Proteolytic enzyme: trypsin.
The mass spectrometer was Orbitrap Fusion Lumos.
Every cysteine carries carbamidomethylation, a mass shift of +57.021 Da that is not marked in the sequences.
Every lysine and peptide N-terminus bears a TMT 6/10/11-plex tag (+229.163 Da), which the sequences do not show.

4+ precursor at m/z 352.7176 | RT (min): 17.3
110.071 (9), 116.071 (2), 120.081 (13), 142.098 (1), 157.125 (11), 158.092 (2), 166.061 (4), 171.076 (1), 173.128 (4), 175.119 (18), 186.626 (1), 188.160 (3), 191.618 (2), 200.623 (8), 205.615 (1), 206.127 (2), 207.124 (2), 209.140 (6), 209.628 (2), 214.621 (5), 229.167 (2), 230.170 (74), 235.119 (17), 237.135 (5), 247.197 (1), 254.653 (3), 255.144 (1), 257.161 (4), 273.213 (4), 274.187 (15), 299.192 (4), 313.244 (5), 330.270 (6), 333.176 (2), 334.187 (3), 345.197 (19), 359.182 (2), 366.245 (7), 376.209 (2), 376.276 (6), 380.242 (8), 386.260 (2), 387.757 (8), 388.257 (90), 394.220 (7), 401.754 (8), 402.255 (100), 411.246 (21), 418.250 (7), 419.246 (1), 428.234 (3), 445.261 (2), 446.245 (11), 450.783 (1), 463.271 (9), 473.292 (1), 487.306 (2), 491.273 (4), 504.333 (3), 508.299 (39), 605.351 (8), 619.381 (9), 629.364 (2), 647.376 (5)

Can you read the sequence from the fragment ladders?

Charge 4+ and m/z 352.7176 put the neutral mass of the precursor at 1406.841 Da.

The y ions, taken from the C-terminus, build up from water plus a proton (19.018):
y1 175.119: +156.101 = R
y2 274.187: +99.068 = V
y3 411.246: +137.059 = H
y4 508.299: +97.053 = P
y5 605.351: +97.052 = P
Subtracting the last y ion from MH+: 802.50 = residues not identified by this step

b series, read from the N-terminus, starting from a proton (1.007):
b1 345.197: +344.190 = D with the terminal +229.16
b2 446.245: +101.048 = T

Between the cleavages of b 446.245 and y 605.351, by the precursor mass: 357.26 = K(+229.16)

We match the spectrum to DTKPPHVR, calculated mass 1406.840 Da.

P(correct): 0.99
What each peak is: immonium H 110.071 | y1-NH3 158.092 | y1 175.119 | y3^2 206.127 | internal PH-CO 207.124 | internal HV-CO 209.140 | intact tag 230.170 | internal PH 235.119 | internal HV 237.135 | y4^2 254.653 | y2-NH3 257.161 | y2 274.187 | internal PHV 334.187 | b1 345.197 | y3-NH3 394.220 | b3^2 402.255 | y3 411.246 | a2 418.250 | b2-H2O 428.234 | b2 446.245 | b4^2 450.783 | y6-NH3^2 473.292 | y4-NH3 491.273 | y4 508.299 | y5 605.351